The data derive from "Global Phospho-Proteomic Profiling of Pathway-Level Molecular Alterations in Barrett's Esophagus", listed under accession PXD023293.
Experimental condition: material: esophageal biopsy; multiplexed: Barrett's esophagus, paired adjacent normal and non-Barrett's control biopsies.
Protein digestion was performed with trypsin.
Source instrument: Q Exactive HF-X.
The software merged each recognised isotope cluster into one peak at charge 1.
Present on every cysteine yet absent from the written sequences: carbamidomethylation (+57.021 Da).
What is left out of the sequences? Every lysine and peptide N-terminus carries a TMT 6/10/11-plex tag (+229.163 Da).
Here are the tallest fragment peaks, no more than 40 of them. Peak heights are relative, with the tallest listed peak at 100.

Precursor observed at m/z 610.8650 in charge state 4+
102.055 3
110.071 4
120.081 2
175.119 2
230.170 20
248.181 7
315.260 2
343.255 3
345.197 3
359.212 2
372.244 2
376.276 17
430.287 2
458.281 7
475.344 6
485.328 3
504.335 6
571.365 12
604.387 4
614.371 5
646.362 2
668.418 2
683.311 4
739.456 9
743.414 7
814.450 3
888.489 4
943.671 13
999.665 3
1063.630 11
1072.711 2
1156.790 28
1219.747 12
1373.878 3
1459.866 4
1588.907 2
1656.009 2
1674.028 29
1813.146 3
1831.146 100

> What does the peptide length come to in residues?
The peptide is 15 residues long.

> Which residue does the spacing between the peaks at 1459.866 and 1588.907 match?
Observed difference: 129.041. Matching residue: glutamate (E). Residue mass: 129.043.

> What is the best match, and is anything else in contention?
EVLPALENNKEQIQK
Est. probability: 99%

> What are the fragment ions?
* 102.055 = E immonium
* 230.170 = whole tag
* 359.212 = b1
* 376.276 = y1
* 430.287 = a2
* 458.281 = b2
* 504.335 = y2
* 571.365 = b3
* 668.418 = b4
* 739.456 = b5
* 1459.866 = y8
* 1588.907 = y9

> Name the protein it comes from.
Prefoldin subunit 2 (PFDN2, Q9UHV9), residues 85 to 99.